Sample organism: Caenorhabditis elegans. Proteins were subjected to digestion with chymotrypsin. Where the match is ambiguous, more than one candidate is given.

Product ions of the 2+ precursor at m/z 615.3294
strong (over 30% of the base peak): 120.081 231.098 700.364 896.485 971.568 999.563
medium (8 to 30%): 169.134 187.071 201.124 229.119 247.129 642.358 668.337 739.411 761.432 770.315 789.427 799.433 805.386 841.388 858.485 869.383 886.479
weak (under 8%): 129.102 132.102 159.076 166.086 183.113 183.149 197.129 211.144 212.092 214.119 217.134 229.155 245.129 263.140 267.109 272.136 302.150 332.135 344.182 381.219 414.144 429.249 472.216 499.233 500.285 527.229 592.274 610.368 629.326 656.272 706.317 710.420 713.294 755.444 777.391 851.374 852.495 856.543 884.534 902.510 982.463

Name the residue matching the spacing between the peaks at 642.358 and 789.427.
The spacing of 147.069 matches phenylalanine (F), whose residue mass is 147.068.

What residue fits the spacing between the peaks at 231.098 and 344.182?
Here the gap is 113.084, a match for leucine or isoleucine (L/I) with its residue mass of 113.084.

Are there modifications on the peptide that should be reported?
No, nothing to report.

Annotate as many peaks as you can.
y2 +PD at 231.10, y3 +L at 344.18, b2 +DR at 272.14, b5 +KIE at 642.36, b6 +F at 789.43, b7 +P at 886.48, b8 +L at 999.56, b8^2 at 500.29, a6 at 761.43, a7 at 858.49, a8 at 971.57, Imm-F at 120.08

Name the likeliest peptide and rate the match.
DRKIEFPLPD (0.99)